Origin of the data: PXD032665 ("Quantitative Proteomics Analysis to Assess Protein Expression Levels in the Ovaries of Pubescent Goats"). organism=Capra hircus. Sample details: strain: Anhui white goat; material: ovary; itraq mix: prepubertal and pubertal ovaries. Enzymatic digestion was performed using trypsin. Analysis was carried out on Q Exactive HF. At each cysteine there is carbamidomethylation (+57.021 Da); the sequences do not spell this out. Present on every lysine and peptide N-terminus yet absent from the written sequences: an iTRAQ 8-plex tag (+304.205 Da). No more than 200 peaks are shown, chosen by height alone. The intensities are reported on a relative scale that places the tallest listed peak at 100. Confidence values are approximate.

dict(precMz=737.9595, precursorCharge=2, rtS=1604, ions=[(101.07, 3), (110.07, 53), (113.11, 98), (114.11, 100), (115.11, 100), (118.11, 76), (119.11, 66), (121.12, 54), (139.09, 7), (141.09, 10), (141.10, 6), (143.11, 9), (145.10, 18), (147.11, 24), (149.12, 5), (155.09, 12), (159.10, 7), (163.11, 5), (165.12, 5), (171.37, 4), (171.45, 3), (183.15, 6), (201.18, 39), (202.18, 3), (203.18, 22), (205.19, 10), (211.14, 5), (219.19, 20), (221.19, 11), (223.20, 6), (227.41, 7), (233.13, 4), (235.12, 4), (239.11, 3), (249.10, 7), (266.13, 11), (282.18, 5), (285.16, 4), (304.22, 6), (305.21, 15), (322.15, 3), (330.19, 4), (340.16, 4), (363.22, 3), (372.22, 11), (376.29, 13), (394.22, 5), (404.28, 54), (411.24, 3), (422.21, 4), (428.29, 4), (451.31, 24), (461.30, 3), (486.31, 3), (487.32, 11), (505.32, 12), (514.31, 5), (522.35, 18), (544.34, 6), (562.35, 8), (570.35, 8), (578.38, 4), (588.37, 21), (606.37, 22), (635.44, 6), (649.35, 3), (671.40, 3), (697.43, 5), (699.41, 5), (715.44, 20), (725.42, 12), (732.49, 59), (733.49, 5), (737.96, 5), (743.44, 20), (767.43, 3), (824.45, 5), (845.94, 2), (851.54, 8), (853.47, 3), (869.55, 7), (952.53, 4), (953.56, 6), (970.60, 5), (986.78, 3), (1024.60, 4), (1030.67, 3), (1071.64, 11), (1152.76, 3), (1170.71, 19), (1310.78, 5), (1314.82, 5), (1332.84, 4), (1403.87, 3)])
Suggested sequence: VTTHPLAK (0.99)
Formula: C53[13C]14H115N17[15N]2O17 | Calculated monoisotopic mass: 1473.9129 Da | Error: -5.7 ppm | Backbone bonds with an ion: 7 of 7 | Measured neutral mass: 1473.904 Da
Fragment annotation: 451.31 [y1], 522.35 [y2], 635.44 [y3], 732.49 [y4], 869.55 [y5], 970.60 [y6], 1071.64 [y7], 404.28 [b1], 505.32 [b2], 606.37 [b3], 743.44 [b4], 372.22 [b4(2+)], 953.56 [b6], 1024.60 [b7], 487.32 [b2-18], 588.37 [b3-18], 725.42 [b4-18], 363.22 [b4-18(2+)], 376.29 [a1], 578.38 [a3], 715.44 [a4], 737.96 [p(2+)], 183.15 [internal-PL-28], 211.14 [internal-PL], 235.12 [internal-HP], 239.11 [internal-TH], 110.07 [imm(H)], 305.21 [intact tag], 113.11 [reporter], 114.11 [reporter], 115.11 [reporter], 118.11 [reporter], 119.11 [reporter], 121.12 [reporter], 733.49 [y4+i]